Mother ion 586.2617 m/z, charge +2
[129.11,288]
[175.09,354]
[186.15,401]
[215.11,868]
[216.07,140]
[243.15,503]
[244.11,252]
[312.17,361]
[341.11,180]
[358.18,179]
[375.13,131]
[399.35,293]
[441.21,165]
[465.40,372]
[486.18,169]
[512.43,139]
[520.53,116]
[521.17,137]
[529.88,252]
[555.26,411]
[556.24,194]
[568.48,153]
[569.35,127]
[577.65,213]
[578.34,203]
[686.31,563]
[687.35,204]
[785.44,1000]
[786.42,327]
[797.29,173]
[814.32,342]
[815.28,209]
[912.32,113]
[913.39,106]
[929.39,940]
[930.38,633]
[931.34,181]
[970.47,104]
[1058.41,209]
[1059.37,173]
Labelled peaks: 175.09 -> y1, 312.17 -> y2, 441.21 -> y3, 555.26 -> y4, 686.31 -> y5, 814.32 -> y6, 929.39 -> y7, 465.40 -> y7^2+, 1058.41 -> y8, 529.88 -> y8^2+, 243.15 -> b2, 358.18 -> b3, 486.18 -> b4, 797.29 -> y6-NH3, 912.32 -> y7-NH3, 341.11 -> b3-NH3, 215.11 -> a2, 556.24 -> y4 M+1, 687.35 -> y5 M+1, 815.28 -> y6 M+1, 930.38 -> y7 M+1, 1059.37 -> y8 M+1
Proposed peptide: LEDQMNEHR
Est. probability: 99%
Modifications: none; Monoisotopic mass: 1170.5088 Da; Precursor mass error: +0.1 ppm; Intensity explained: 64%; Source protein: Myosin-7 (MYH7, P12883); Taxon: Homo sapiens; Termini: one end was not made by the enzyme; Residues the ladder does not order: none

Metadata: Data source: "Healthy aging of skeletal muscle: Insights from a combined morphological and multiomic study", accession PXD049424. The sample originates from Homo sapiens. Sample details: material: skeletal muscle biopsy; clinical group: healthy (no neuromuscular disorder); extract: whole tissue protein lysate, tryptic digest. Protease used: trypsin. Peptides were fragmented with HCD and the spectra were recorded on Orbitrap Fusion Lumos. Fragment tolerance: 0.5 m/z.